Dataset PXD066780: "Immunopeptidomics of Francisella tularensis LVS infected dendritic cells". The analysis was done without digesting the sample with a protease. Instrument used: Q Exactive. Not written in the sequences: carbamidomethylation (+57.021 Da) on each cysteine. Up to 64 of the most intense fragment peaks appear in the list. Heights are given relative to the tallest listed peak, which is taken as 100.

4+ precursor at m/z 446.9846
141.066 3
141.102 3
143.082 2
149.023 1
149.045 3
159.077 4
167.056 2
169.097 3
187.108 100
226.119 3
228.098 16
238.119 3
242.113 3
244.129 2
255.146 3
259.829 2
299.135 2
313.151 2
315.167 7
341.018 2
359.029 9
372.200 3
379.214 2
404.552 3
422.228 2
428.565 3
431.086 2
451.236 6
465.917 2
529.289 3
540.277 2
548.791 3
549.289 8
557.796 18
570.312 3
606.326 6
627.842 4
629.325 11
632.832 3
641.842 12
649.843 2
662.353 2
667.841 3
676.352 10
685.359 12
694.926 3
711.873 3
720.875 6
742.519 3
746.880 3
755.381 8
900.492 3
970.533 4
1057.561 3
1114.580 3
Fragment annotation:
187.108,y2
315.167,b3
629.325,b6
379.214,b7^2
970.533,b10
1057.561,b11
529.289,b11^2
1114.580,b12
557.796,b12^2
372.200,b12^3
606.326,b13^2
404.552,b13^3
641.842,b14^2
685.359,b15^2
720.875,b16^2
169.097,y2-18
548.791,b12-18^2
549.289,b12-17^2
632.832,b14-18^2
676.352,b15-18^2
711.873,b16-18^2
755.381,b17-18^2
141.066,int(AS-18)
143.082,int(AA)
159.077,int(AS)
226.119,int(GPA)
242.113,int(SGP)
244.129,int(DK)
313.151,int(ASGP)
Ranking:
1. KADKADKAAASGPASASAPA, probability 0.99
Mods: none
Formula: C74H125N23O28
Precursor error: +1.6 ppm
Matched intensity: 73%
Bonds covered: 11 of 19
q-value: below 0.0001
Protein: Integral membrane protein 2C (Itm2c, Q91VK4)
Position in protein: 14-33
Protein's organism: Mus musculus
Measured neutral mass: 1783.909 Da